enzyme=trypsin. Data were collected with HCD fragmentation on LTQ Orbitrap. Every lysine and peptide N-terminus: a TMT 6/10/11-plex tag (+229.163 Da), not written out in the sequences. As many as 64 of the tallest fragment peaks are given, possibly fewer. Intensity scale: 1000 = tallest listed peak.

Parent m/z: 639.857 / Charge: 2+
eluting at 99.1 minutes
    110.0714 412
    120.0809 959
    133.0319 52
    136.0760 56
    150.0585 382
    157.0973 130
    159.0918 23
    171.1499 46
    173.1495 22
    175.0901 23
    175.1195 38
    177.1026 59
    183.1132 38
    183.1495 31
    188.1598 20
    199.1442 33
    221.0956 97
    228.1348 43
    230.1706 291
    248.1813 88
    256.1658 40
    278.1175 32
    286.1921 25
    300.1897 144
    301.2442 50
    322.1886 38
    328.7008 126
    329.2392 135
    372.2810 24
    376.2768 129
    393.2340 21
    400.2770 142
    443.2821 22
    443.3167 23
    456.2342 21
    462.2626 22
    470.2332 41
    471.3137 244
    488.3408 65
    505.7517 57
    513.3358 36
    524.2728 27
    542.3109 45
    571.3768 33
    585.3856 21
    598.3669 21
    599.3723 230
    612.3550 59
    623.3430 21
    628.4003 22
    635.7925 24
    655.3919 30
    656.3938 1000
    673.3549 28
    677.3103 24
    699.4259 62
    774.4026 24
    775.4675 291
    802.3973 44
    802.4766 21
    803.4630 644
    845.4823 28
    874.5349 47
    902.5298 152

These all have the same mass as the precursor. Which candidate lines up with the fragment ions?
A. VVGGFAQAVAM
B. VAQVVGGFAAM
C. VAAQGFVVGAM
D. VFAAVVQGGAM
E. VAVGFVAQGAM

(C)

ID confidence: high
Annotated peaks:
120.0809 F immonium
150.0585 y1
157.0973 internal-VG
171.1499 internal-VV-CO
199.1442 internal-VV
221.0956 y2
228.1348 internal-VGA
230.1706 intact tag
256.1658 internal-VVG
278.1175 y3
301.2442 a1
329.2392 b1
372.2810 a2
400.2770 b2
443.3167 a3
471.3137 b3
571.3768 a4
599.3723 b4
628.4003 a5
656.3938 b5
775.4675 a6
803.4630 b6
874.5349 a7
902.5298 b7